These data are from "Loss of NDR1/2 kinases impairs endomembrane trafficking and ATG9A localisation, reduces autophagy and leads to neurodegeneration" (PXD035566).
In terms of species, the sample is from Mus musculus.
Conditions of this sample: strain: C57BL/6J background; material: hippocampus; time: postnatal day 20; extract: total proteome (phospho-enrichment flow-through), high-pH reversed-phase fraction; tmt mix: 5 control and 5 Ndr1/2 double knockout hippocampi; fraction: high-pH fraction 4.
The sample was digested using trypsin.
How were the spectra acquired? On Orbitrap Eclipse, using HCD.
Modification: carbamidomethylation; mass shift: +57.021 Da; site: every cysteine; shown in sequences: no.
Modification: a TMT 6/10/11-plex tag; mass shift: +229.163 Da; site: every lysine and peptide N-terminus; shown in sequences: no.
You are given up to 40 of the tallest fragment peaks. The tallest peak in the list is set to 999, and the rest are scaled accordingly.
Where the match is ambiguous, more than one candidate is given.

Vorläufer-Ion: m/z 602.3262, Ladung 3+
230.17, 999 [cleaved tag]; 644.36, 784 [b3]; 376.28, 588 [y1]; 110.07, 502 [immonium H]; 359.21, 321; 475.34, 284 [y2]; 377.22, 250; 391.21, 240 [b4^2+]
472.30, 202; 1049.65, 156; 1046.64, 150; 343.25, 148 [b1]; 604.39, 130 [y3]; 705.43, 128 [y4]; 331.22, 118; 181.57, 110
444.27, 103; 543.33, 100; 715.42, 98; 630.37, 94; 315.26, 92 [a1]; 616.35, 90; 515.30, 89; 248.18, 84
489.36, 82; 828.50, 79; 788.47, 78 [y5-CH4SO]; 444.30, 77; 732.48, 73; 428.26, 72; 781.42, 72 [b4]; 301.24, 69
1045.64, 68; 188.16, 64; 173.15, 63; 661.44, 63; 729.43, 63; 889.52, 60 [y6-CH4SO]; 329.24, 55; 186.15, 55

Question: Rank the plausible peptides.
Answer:
- LWDHATM(ox)TEVK, probability 0.99
Likely co-fragmented peptide: EIASVVK (2+, m/z 602.39): b2 472.30, b3 543.33, b4 630.37, y4 661.44, b5 729.43, y5 732.48, b6 828.50